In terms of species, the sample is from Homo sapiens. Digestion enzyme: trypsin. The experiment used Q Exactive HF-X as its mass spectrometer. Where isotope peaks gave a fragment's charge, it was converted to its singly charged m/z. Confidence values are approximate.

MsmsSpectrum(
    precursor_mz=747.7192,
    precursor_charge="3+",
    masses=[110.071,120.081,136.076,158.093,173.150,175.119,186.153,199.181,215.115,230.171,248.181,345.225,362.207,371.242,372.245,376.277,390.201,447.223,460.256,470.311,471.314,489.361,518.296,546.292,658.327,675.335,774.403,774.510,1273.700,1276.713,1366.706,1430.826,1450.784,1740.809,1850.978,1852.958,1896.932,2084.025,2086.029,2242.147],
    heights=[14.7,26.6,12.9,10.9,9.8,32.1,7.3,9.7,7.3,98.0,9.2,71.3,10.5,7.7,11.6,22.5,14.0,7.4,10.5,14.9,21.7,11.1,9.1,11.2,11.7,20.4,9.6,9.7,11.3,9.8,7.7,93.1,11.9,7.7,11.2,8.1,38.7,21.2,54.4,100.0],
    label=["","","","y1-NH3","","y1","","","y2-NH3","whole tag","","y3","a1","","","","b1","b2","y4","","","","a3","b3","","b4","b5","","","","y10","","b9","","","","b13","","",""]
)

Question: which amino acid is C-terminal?
The residue is arginine (R).

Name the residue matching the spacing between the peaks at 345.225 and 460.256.
Here the gap is 115.031, a match for aspartate (D) with its residue mass of 115.027.

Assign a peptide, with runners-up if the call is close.
#1 [+229.1629]-C[+57.0215]GVEVTSMK[+229.1629]AMEDLGR, 99%

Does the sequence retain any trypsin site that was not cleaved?
missed=1; after K9.

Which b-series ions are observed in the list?
b1, b2, b3, b4, b5, b9 and b13.